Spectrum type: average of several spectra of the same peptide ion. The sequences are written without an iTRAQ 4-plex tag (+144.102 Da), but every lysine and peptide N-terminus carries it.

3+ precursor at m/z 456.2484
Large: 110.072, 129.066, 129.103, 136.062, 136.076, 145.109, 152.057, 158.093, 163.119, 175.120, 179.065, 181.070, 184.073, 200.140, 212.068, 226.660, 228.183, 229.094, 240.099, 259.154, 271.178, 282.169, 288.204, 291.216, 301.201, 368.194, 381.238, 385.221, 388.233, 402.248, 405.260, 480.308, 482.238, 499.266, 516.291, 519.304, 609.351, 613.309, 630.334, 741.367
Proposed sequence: HVVEQNNNLR
ID confidence: 99%
Alternative assignments: -
Mods: only the fixed ones | Molecular formula: C54[13C]3H95N20[15N]O18 | Monoisotopic mass: 1365.7235 Da | Intensity explained: 61%
Explained peaks: 110.072 -> H immonium, 145.109 -> whole tag, 158.093 -> y1-NH3, 175.120 -> y1, 229.094 -> internal NN, 271.178 -> y2-NH3, 282.169 -> b1, 288.204 -> y2, 381.238 -> b2, 385.221 -> y3-NH3, 402.248 -> y3, 480.308 -> b3, 499.266 -> y4-NH3, 516.291 -> y4, 609.351 -> b4, 613.309 -> y5-NH3, 630.334 -> y5, 741.367 -> y6-NH3

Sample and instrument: The sample was sourced from Plasmodium falciparum. The fragments were produced by HCD.